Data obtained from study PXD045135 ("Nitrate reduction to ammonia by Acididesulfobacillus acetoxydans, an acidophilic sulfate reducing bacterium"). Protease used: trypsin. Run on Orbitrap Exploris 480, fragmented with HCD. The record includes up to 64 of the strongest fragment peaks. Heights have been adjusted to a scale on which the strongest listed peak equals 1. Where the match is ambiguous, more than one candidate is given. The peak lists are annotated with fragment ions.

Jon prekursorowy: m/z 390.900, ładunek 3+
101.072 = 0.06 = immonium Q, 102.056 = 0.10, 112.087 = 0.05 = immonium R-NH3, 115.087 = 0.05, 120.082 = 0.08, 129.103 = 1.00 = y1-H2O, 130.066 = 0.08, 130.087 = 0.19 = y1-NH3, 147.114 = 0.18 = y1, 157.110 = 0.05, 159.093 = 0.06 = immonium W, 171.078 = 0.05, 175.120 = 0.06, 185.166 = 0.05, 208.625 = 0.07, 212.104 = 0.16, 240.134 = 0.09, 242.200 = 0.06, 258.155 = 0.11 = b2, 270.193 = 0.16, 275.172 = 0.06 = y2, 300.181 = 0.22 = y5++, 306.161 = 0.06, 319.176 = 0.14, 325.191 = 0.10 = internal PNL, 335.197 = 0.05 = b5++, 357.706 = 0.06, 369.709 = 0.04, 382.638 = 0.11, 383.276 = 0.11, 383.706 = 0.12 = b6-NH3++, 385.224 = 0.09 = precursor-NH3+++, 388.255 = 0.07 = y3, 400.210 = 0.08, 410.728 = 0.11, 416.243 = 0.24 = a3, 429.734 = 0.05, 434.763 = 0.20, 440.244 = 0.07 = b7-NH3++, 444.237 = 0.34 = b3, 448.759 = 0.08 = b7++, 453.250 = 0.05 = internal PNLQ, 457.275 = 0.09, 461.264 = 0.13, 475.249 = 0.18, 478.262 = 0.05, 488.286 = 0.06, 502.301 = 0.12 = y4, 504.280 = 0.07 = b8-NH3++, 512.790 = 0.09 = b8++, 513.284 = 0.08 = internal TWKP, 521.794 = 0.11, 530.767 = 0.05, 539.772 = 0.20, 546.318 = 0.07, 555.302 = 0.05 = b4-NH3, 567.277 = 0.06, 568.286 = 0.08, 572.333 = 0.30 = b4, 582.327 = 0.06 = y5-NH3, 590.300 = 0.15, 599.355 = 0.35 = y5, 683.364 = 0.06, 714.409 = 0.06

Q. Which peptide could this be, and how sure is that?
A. RTWKPNLQK - 0.99

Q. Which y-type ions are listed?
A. y1, y2, y3, y4 and y5.

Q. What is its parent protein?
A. Large ribosomal subunit protein bL28 (rpmB, A0A8S0Y022), residues 27 to 35.